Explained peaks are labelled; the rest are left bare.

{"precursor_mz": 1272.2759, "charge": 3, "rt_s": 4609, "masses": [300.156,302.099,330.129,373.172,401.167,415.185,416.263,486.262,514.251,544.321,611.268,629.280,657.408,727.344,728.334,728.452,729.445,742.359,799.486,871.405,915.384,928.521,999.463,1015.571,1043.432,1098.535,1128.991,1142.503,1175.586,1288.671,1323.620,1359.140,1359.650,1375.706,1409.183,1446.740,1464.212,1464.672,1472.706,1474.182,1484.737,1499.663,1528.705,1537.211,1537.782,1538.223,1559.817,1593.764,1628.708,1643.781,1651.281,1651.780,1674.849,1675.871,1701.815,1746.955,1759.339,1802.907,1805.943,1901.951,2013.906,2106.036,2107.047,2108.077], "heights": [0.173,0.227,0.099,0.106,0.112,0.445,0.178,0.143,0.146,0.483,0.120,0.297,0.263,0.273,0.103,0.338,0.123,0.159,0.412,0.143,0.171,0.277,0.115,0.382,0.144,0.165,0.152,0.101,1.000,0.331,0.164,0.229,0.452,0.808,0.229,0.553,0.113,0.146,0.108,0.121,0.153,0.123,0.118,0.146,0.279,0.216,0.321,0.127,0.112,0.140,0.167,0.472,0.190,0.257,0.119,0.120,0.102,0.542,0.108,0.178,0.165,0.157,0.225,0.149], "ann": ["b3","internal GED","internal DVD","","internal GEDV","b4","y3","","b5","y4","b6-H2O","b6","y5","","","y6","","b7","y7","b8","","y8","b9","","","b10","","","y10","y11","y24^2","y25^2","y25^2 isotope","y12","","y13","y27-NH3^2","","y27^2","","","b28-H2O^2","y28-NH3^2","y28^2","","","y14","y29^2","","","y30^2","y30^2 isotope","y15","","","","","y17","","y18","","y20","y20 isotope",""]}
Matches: {"LGEDVDLEQVANEC[+57.0215]HGFVGADLASLC[+57.0215]SEAAIQQIR": 0.99}
Chemical formula: C160H256N46O58S2 | Monoisotopic mass: 3813.7938 Da | Precursor mass error: +3.2 ppm | Matched intensity: 72% | Residues the ladder does not order: L1-E3, N12-H15, G16-F17, G19-A20, C26-S27, Q33-R35

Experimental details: The proteins were cleaved with trypsin. Fragmentation by HCD.